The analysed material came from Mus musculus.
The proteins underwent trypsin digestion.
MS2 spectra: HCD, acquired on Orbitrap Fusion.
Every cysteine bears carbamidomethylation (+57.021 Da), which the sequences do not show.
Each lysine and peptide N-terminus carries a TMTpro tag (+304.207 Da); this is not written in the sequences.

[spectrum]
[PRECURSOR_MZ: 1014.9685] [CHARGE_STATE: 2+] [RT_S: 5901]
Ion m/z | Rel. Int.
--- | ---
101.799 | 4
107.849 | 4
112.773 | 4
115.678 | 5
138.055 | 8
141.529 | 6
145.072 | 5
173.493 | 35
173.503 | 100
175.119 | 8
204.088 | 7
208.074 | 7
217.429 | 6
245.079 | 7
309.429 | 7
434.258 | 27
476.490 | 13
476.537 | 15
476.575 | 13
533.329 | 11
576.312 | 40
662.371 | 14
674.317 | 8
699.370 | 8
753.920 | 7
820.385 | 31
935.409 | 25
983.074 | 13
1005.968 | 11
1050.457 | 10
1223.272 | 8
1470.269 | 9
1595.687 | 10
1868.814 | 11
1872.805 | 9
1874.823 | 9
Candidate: EVEMSVDDEDINSSR
Probability correct: 99%
Chemical formula: C75[13C]7H134N20[15N]2O35S
Theoretical neutral mass: 2027.9278 Da
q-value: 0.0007
Organism: Mus musculus
Order not shown by the fragments: M4-D7, E9-D10, I11-S14
Annotated peaks:
| m/z | ion |
|---|---|
| 576.312 | y5 |
| 820.385 | y7 |
| 434.258 | b1 |
| 935.409 | y8 |
| 662.371 | b3 |
| 1005.968 | parent-H2O^2 |
| 533.329 | b2 |
| 1595.687 | y14 |
| 674.317 | y6-NH3 |
| 175.119 | y1 |